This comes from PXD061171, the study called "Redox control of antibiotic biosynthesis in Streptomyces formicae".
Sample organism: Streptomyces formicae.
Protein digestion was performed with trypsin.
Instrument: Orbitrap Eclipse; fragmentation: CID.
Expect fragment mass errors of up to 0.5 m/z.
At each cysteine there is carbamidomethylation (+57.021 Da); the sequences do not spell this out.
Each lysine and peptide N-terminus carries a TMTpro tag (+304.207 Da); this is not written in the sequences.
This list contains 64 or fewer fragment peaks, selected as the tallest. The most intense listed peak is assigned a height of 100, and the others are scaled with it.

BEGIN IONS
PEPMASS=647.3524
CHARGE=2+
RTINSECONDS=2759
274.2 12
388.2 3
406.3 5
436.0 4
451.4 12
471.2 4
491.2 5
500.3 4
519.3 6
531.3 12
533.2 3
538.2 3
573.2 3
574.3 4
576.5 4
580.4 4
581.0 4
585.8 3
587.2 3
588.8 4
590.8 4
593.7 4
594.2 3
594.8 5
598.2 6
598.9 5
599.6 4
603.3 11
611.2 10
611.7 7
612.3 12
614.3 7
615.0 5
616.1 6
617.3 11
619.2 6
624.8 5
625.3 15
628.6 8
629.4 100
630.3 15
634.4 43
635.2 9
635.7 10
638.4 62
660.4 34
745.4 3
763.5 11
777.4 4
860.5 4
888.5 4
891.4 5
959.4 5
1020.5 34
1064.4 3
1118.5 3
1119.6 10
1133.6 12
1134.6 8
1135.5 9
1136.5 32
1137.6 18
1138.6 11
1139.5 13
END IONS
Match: TLDEQEVR, secure, 99%
Modifications: only the fixed ones
Elemental formula: C48[13C]7H93N13[15N]2O20
Theoretical neutral mass: 1292.6897 Da
Precursor mass error: +0.4 ppm
Bonds covered: 7 of 7
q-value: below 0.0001
Measured neutral mass: 1292.690 Da
Residues whose order the peaks leave open: none
Fragment annotation: 274.2 = y2, 388.2 = y6++, 406.3 = b1, 519.3 = b2, 531.3 = y4, 617.3 = b3-NH3, 634.4 = b3, 635.2 = b3 isotope, 638.4 = p-H2O++, 660.4 = y5, 745.4 = b4-H2O, 763.5 = b4, 888.5 = y7, 891.4 = b5, 1020.5 = b6, 1119.6 = b7